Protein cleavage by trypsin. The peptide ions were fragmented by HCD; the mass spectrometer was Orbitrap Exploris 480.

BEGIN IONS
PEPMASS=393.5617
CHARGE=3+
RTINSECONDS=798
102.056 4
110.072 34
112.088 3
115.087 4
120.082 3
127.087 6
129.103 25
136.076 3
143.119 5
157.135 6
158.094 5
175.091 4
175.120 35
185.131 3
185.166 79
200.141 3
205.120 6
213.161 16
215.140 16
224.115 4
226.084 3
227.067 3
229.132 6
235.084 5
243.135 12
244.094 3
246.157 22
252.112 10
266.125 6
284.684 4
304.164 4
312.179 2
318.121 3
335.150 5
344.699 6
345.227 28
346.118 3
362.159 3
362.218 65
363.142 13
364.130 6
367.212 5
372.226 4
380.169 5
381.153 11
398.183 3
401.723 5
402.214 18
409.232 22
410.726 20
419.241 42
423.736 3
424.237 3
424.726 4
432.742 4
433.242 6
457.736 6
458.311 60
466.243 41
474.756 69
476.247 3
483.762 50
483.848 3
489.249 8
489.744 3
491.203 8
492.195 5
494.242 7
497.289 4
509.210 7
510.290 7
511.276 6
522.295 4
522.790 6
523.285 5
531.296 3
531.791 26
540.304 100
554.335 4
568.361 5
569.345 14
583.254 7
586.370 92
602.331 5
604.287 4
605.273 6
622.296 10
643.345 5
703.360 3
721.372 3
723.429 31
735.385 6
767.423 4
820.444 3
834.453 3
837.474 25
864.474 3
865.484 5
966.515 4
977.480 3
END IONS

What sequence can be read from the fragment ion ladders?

Converting the precursor at m/z 393.5617 (3+) to neutral mass gives 1177.663 Da.

With water plus a proton (19.018) as the starting point, the y ladder from the C-terminus reads:
y1 175.120: +156.102 = R
y2 246.157: +71.037 = A
y3 345.227: +99.070 = V
y4 458.311: +113.084 = L/I
y5 586.370: +128.059 = Q
y6 723.429: +137.059 = H
y7 837.474: +114.045 = N
y8 966.515: +129.041 = E
MH+ exceeds the last y ion by 212.16, corresponding to a gap consistent with L/I + V

b ladder from the N-terminus, baseline proton = 1.007:
b2 213.161: +212.154 = a gap consistent with L/I + V
b ion 721.372: +508.211 = a gap, not read here
b ion 834.453: +113.081 = L/I
MH+ less water exceeds the last b ion by 326.21, corresponding to a gap, not read here

That gives <gap 212.154>ENHQLVAR; these steps do not settle the rest. Each L may be isoleucine.

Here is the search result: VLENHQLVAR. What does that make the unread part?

Gap 212.154 -> VL (212.152)
Whole peptide: calculated 1177.657 Da, measured 1177.663.

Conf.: 99%
Ion assignments:
m/z 102.06: imm E
m/z 110.07: imm H
m/z 112.09: imm R-NH3
m/z 158.09: y1-NH3+
m/z 175.12: y1+
m/z 185.17: a2+
m/z 213.16: b2+
m/z 215.14: int LE-CO
m/z 224.12: int NH-CO
m/z 226.08: int EN-H2O
m/z 229.13: y2-NH3+
m/z 243.14: int LE
m/z 244.09: int EN
m/z 246.16: y2+
m/z 252.11: int NH
m/z 266.13: int HQ
m/z 345.23: y3+
m/z 362.22: y6++
m/z 363.14: int ENH-H2O
m/z 380.17: int NHQ
m/z 381.15: int ENH
m/z 410.73: y7-NH3++
m/z 419.24: y7++
m/z 458.31: y4+
m/z 474.76: y8-H2O++
m/z 483.76: y8++
m/z 509.21: int ENHQ
m/z 531.30: y9-H2O++
m/z 531.79: y9-NH3++
m/z 540.30: y9++
m/z 569.35: y5-NH3+
m/z 586.37: y5+
m/z 703.36: b6-H2O+
m/z 721.37: b6+
m/z 723.43: y6+
m/z 820.44: y7-NH3+
m/z 834.45: b7+
m/z 837.47: y7+
m/z 966.52: y8+